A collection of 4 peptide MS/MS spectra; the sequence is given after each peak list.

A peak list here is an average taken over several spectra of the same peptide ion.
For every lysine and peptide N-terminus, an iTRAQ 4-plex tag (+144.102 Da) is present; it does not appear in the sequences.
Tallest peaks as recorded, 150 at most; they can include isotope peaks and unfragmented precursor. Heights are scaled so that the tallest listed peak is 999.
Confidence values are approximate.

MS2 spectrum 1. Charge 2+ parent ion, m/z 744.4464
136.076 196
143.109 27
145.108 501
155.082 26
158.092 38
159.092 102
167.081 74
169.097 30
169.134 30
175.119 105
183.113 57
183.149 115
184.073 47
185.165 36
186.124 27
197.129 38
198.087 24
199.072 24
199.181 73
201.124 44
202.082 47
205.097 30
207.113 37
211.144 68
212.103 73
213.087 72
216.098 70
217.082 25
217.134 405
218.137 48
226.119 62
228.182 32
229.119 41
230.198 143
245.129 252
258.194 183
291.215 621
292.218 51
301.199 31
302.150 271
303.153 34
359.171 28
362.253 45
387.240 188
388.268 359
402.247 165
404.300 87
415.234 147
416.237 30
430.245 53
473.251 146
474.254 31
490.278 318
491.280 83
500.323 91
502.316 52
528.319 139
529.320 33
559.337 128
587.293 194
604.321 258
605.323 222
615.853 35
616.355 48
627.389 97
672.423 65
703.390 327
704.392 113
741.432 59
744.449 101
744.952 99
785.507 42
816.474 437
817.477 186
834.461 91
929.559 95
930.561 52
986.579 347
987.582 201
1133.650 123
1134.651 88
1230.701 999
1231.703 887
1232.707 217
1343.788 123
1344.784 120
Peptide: IPFGIIVNPFAR (prob. 99%)
Ions assigned:
| m/z | ion |
|---|---|
| 175.119 | y1 |
| 490.278 | y4 |
| 604.321 | y5 |
| 703.390 | y6 |
| 816.474 | y7 |
| 929.559 | y8 |
| 986.579 | y9 |
| 1133.650 | y10 |
| 1230.701 | y11 |
| 615.853 | y11++ |
| 258.194 | b1 |
| 502.316 | b3 |
| 559.337 | b4 |
| 672.423 | b5 |
| 785.507 | b6 |
| 158.092 | y1-NH3 |
| 473.251 | y4-NH3 |
| 587.293 | y5-NH3 |
| 230.198 | a1 |
| 744.449 | prec++ |
| 205.097 | internal FG |
| 212.103 | internal NP |
| 217.134 | internal PF-CO |
| 245.129 | internal PF |
| 302.150 | internal PFG |
| 359.171 | internal NPF |
| 415.234 | internal PFGI |
| 528.319 | internal PFGII |
| 627.389 | internal PFGIIV |
| 145.108 | tag ion |
| 218.137 | internal PF-CO isotope |
| 303.153 | internal PFG isotope |
| 416.237 | internal PFGI isotope |
| 474.254 | y4-NH3 isotope |
| 491.280 | y4 isotope |
| 529.320 | internal PFGII isotope |
| 616.355 | y11++ isotope |
| 704.392 | y6 isotope |
| 744.952 | prec++ isotope |
| 817.477 | y7 isotope |
| 930.561 | y8 isotope |
| 987.582 | y9 isotope |
| 1134.651 | y10 isotope |
| 1231.703 | y11 isotope |
| 1232.707 | y11 2nd isotope |

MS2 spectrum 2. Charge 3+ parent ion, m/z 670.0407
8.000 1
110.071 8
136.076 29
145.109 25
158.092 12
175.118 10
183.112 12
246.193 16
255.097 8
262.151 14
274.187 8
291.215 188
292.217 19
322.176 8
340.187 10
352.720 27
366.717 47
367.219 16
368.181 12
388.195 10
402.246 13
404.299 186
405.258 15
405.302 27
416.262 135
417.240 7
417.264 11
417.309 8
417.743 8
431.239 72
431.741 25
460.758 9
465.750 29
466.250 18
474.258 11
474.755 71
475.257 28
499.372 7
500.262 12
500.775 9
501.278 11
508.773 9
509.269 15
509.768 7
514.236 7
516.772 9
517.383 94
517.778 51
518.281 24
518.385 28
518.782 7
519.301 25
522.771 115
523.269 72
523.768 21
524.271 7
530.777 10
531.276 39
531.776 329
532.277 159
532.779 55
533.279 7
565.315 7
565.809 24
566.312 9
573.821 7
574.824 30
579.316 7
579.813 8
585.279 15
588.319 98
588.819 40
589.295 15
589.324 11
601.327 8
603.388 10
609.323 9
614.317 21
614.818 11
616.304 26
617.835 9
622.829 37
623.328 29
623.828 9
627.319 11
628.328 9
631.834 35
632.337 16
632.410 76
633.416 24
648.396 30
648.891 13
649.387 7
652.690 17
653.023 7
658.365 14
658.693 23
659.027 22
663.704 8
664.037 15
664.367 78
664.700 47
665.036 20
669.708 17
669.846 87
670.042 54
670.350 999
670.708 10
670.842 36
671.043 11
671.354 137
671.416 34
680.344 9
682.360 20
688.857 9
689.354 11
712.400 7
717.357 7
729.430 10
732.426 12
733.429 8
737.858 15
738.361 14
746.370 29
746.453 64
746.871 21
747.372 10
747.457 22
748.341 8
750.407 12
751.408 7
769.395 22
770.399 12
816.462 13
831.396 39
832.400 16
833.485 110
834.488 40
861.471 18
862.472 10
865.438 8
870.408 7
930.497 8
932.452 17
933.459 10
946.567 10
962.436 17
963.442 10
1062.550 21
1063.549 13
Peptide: KWEESNLSNDLLK (prob. 99%)
Ions assigned:
| m/z | ion |
|---|---|
| 291.215 | y1 |
| 404.299 | y2 |
| 517.383 | y3 |
| 632.410 | y4 |
| 746.453 | y5 |
| 833.485 | y6 |
| 946.567 | y7 |
| 531.276 | y12+++ |
| 417.309 | b1 |
| 603.388 | b2 |
| 732.426 | b3 |
| 366.717 | b3++ |
| 861.471 | b4 |
| 431.239 | b4++ |
| 474.755 | b5++ |
| 1062.550 | b6 |
| 531.776 | b6++ |
| 588.319 | b7++ |
| 631.834 | b8++ |
| 688.857 | b9++ |
| 746.370 | b10++ |
| 274.187 | y1-NH3 |
| 499.372 | y3-H2O |
| 729.430 | y5-NH3 |
| 816.462 | y6-NH3 |
| 565.315 | y9-H2O++ |
| 565.809 | y9-NH3++ |
| 930.497 | b5-H2O |
| 465.750 | b5-H2O++ |
| 522.771 | b6-H2O++ |
| 579.316 | b7-H2O++ |
| 622.829 | b8-H2O++ |
| 680.344 | b9-NH3++ |
| 737.858 | b10-NH3++ |
| 664.037 | prec-H2O+++ |
| 664.367 | prec-NH3+++ |
| 670.042 | prec+++ |
| 145.109 | tag ion |
| 292.217 | y1 isotope |
| 367.219 | b3++ isotope |
| 405.302 | y2 isotope |
| 431.741 | b4++ isotope |
| 466.250 | b5-H2O++ isotope |
| 475.257 | b5++ isotope |
| 518.385 | y3 isotope |
| 523.269 | b6-H2O++ isotope |
| 523.768 | b6-H2O++ 2nd isotope |
| 524.271 | b6-H2O++ 3rd isotope |
| 532.277 | b6++ isotope |
| 532.779 | b6++ 2nd isotope |
| 533.279 | b6++ 3rd isotope |
| 566.312 | y9-NH3++ isotope |
| 579.813 | b7-H2O++ isotope |
| 588.819 | b7++ isotope |
| 589.324 | b7++ 2nd isotope |
| 623.328 | b8-H2O++ isotope |
| 623.828 | b8-H2O++ 2nd isotope |
| 632.337 | b8++ isotope |
| 633.416 | y4 isotope |
| 664.700 | prec-NH3+++ isotope |
| 665.036 | prec-NH3+++ 2nd isotope |
| 689.354 | b9++ isotope |
| 733.429 | b3 isotope |
| 738.361 | b10-NH3++ isotope |
| 746.871 | b10++ isotope |
| 747.372 | b10++ 2nd isotope |
| 747.457 | y5 isotope |
| 834.488 | y6 isotope |
| 862.472 | b4 isotope |
| 1063.549 | b6 isotope |

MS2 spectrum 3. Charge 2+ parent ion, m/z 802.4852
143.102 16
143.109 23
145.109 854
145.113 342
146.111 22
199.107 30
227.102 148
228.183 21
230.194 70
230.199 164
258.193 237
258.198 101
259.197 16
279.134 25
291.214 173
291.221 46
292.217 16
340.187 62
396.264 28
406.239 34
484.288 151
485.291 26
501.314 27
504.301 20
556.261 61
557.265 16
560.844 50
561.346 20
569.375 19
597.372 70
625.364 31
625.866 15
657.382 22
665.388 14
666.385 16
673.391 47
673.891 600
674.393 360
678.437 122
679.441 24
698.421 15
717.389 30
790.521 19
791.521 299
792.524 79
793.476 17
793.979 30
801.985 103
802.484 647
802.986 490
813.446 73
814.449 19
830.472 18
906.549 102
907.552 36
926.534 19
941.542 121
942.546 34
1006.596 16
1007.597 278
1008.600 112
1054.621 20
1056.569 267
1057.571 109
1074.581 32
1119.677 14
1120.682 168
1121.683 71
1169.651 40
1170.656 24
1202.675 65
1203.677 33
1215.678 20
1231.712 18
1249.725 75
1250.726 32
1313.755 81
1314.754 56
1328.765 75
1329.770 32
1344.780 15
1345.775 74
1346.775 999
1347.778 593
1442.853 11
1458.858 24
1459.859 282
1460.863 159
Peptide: LPEITDLKDK (prob. 99%)
Ions assigned:
| m/z | ion |
|---|---|
| 291.214 | y1 |
| 406.239 | y2 |
| 678.437 | y3 |
| 791.521 | y4 |
| 906.549 | y5 |
| 1007.597 | y6 |
| 504.301 | y6++ |
| 1120.682 | y7 |
| 560.844 | y7++ |
| 1249.725 | y8 |
| 625.364 | y8++ |
| 1346.775 | y9 |
| 673.891 | y9++ |
| 258.193 | b1 |
| 484.288 | b3 |
| 597.372 | b4 |
| 698.421 | b5 |
| 813.446 | b6 |
| 926.534 | b7 |
| 1313.755 | b9 |
| 657.382 | b9++ |
| 1231.712 | y8-H2O |
| 1328.765 | y9-H2O |
| 230.199 | a1 |
| 569.375 | a4 |
| 793.476 | prec-H2O++ |
| 802.484 | prec++ |
| 199.107 | internal PE-CO |
| 227.102 | internal PE |
| 340.187 | internal PEI |
| 501.314 | internal DLK |
| 556.261 | internal PEITD |
| 145.109 | tag ion |
| 146.111 | tag ion isotope |
| 259.197 | b1 isotope |
| 292.217 | y1 isotope |
| 485.291 | b3 isotope |
| 557.265 | internal PEITD isotope |
| 561.346 | y7++ isotope |
| 625.866 | y8++ isotope |
| 674.393 | y9++ isotope |
| 679.441 | y3 isotope |
| 792.524 | y4 isotope |
| 793.979 | prec-H2O++ isotope |
| 802.986 | prec++ isotope |
| 814.449 | b6 isotope |
| 907.552 | y5 isotope |
| 1008.600 | y6 isotope |
| 1121.683 | y7 isotope |
| 1250.726 | y8 isotope |
| 1314.754 | b9 isotope |
| 1329.770 | y9-H2O isotope |
| 1347.778 | y9 isotope |

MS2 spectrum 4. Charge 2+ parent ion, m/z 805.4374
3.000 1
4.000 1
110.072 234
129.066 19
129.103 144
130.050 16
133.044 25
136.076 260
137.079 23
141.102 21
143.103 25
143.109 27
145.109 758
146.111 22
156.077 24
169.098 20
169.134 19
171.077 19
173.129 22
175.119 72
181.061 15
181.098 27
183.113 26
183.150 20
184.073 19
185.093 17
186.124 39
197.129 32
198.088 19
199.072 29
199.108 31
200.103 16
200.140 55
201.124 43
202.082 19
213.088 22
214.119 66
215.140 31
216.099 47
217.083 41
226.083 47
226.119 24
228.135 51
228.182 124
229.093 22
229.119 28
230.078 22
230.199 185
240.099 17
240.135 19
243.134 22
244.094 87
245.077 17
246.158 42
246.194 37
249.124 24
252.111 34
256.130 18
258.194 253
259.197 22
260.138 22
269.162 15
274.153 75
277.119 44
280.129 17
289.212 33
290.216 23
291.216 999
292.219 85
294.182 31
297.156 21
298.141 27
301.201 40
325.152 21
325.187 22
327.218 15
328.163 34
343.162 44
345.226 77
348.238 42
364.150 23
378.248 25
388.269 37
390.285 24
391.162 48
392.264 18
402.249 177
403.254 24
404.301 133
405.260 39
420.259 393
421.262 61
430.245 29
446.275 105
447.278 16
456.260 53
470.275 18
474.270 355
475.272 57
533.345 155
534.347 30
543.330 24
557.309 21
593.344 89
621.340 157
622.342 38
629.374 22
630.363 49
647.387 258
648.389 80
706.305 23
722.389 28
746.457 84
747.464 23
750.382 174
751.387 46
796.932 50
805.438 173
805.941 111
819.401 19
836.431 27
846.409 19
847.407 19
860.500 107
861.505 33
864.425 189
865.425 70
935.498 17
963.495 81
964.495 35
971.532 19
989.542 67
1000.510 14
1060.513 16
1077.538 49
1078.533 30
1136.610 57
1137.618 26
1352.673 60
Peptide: LSEFENVNIEK (prob. 99%)
Ions assigned:
| m/z | ion |
|---|---|
| 291.216 | y1 |
| 420.259 | y2 |
| 533.345 | y3 |
| 647.387 | y4 |
| 746.457 | y5 |
| 860.500 | y6 |
| 989.542 | y7 |
| 1136.610 | y8 |
| 258.194 | b1 |
| 345.226 | b2 |
| 474.270 | b3 |
| 621.340 | b4 |
| 750.382 | b5 |
| 864.425 | b6 |
| 963.495 | b7 |
| 1077.538 | b8 |
| 402.249 | y2-H2O |
| 629.374 | y4-H2O |
| 630.363 | y4-NH3 |
| 971.532 | y7-H2O |
| 327.218 | b2-H2O |
| 456.260 | b3-H2O |
| 846.409 | b6-H2O |
| 847.407 | b6-NH3 |
| 1060.513 | b8-NH3 |
| 230.199 | a1 |
| 446.275 | a3 |
| 593.344 | a4 |
| 722.389 | a5 |
| 836.431 | a6 |
| 935.498 | a7 |
| 796.932 | prec-NH3++ |
| 805.438 | prec++ |
| 186.124 | internal NV-CO |
| 199.072 | internal SE-H2O |
| 200.140 | internal NI-CO |
| 214.119 | internal NV |
| 215.140 | internal IE-CO |
| 216.099 | internal EN-CO |
| 217.083 | internal SE |
| 226.083 | internal EN-H2O |
| 228.135 | internal NI |
| 243.134 | internal IE |
| 244.094 | internal EN |
| 249.124 | internal EF-CO |
| 277.119 | internal EF |
| 325.152 | internal ENV-H2O |
| 328.163 | internal NVN |
| 343.162 | internal ENV |
| 364.150 | internal SEF |
| 391.162 | internal FEN |
| 145.109 | tag ion |
| 146.111 | tag ion isotope |
| 259.197 | b1 isotope |
| 292.219 | y1 isotope |
| 403.254 | y2-H2O isotope |
| 421.262 | y2 isotope |
| 447.278 | a3 isotope |
| 475.272 | b3 isotope |
| 534.347 | y3 isotope |
| 622.342 | b4 isotope |
| 648.389 | y4 isotope |
| 747.464 | y5 isotope |
| 751.387 | b5 isotope |
| 805.941 | prec++ isotope |
| 861.505 | y6 isotope |
| 865.425 | b6 isotope |
| 964.495 | b7 isotope |
| 1078.533 | b8 isotope |
| 1137.618 | y8 isotope |

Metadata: Origin (species): Plasmodium falciparum. The fragments were produced by HCD.